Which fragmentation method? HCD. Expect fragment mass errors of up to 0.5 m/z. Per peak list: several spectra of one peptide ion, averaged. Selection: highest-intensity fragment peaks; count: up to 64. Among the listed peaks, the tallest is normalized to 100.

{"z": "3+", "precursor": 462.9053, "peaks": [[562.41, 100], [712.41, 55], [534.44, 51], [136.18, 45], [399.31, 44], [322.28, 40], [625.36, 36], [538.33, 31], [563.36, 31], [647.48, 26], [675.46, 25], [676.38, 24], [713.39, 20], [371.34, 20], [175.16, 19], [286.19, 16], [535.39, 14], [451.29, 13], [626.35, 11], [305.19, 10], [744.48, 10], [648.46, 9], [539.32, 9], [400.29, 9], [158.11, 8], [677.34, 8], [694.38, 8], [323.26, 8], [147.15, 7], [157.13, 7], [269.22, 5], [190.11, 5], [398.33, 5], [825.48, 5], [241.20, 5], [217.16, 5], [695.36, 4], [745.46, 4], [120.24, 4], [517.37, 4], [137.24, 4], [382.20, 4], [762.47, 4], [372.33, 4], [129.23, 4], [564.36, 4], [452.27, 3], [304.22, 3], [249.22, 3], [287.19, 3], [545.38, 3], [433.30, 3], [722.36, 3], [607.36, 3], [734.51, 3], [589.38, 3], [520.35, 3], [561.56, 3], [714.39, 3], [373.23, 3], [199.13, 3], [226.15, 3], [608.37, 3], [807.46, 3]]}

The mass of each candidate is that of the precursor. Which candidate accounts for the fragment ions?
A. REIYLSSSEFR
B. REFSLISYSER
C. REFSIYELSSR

Chosen: A (REIYLSSSEFR). How many b and y ions match? 15 for A, 7 for B and 7 for C.

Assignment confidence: 0.99
Matched peaks: 120.24: imm F; 129.23: a1; 136.18: imm Y; 157.13: y1-18; 158.11: y1-17; 175.16: y1; 269.22: b2-17; 286.19: b2; 305.19: y2-17; 322.28: y2; 371.34: a3; 399.31: b3; 400.29: b3+i; 433.30: y3-18; 451.29: y3; 452.27: y3+i; 520.35: y4-18; 538.33: y4; 539.32: y4+i; 545.38: b4-17; 562.41: b4; 563.36: b4+i; 625.36: y5; 626.35: y5+i; 675.46: b5; 694.38: y6-18; 712.41: y6; 713.39: y6+i; 744.48: b6-18; 762.47: b6; 807.46: y7-18; 825.48: y7